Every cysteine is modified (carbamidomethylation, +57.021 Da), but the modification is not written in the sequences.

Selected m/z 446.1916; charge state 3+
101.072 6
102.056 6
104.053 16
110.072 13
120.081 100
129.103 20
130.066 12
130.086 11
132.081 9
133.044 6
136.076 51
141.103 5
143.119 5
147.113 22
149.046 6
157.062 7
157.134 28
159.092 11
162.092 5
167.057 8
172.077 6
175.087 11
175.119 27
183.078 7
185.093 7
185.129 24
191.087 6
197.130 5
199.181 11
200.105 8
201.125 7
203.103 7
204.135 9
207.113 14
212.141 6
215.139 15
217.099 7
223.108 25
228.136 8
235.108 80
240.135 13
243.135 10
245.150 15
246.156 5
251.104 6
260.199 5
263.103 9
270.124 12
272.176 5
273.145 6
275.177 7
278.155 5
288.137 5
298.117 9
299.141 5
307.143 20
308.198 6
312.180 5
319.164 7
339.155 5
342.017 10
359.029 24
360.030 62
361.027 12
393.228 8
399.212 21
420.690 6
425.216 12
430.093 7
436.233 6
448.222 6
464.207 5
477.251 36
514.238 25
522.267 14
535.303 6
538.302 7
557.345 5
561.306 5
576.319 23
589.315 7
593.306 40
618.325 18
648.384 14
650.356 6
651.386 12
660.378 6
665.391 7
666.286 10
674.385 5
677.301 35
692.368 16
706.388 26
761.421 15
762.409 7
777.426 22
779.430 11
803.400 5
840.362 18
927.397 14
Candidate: DFFSYYDSHR
Posterior probability: 0.99
Modifications: none
Elemental formula: C62H77N15O19
Calculated monoisotopic mass: 1335.5520 Da
Precursor error: +0.7 ppm
Matched intensity: 30%
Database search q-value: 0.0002
Peptide ends: one end was not made by the enzyme
Residues the ladder does not order: D1-F2
Ions assigned: 110.072 (immonium H) | 120.081 (immonium F) | 136.076 (immonium Y) | 175.119 (y(1)) | 235.108 (a(2)) | 263.103 (b(2)) | 312.180 (y(2)) | 339.155 (y(5)++) | 399.212 (y(3)) | 420.690 (y(6)++) | 464.207 (y(7)++) | 514.238 (y(4)) | 677.301 (y(5)) | 840.362 (y(6)) | 927.397 (y(7))

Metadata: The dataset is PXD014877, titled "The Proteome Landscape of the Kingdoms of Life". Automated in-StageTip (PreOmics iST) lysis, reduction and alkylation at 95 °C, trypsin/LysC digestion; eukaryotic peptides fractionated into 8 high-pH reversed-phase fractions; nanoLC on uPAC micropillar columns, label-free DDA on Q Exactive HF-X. The sample: organism: Gallus gallus; fraction: high-pH fraction 7. The protease here was trypsin. Peptide fragmentation: HCD.